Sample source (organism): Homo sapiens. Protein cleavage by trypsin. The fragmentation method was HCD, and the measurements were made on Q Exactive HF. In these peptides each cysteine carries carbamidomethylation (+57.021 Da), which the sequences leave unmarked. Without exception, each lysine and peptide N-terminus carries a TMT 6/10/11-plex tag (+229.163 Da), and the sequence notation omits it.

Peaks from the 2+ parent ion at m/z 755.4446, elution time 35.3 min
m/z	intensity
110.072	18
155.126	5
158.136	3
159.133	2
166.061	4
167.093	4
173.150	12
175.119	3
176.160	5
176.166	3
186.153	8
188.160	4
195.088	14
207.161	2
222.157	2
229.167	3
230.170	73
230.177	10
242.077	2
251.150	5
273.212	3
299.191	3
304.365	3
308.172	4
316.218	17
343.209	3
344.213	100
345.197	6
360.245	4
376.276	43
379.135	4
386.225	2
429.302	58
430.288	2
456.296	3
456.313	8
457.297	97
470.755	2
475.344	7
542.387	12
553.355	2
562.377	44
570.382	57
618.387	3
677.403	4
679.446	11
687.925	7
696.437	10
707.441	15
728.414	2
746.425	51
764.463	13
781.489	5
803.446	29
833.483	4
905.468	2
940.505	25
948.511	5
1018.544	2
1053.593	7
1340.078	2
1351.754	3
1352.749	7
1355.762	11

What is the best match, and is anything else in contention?
- NIIHGS(-18.01)DSVK: 0.90

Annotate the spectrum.
y1 = 376.28, y2 = 475.34, y3 = 562.38, y4 = 677.40, y5 = 746.43, y6 = 803.45, y7 = 940.51, y7^2 = 470.76, y8 = 1053.59, b1 = 344.21, b2 = 457.30, b3 = 570.38, b4 = 707.44, b5 = 764.46, b6 = 833.48, b7 = 948.51, y5-18 = 728.41, b3-17 = 553.36, a1 = 316.22, a2 = 429.30, a3 = 542.39, a4 = 679.45, int(HG-28) = 167.09, int(HG) = 195.09, int(GS(-18.01)D) = 242.08, int(IH) = 251.15, int(IHG) = 308.17, int(HGS(-18.01)D) = 379.14, immonium H = 110.07, whole tag = 230.17

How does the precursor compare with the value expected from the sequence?
By calculation the m/z is 755.4431, which means an error of +2.0 ppm.

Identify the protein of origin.
Putative nucleoside diphosphate kinase (NME2P1, O60361), residues 100 to 109; number of other genes with the same peptide: 1.

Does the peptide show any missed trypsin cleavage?
Missed sites: 0.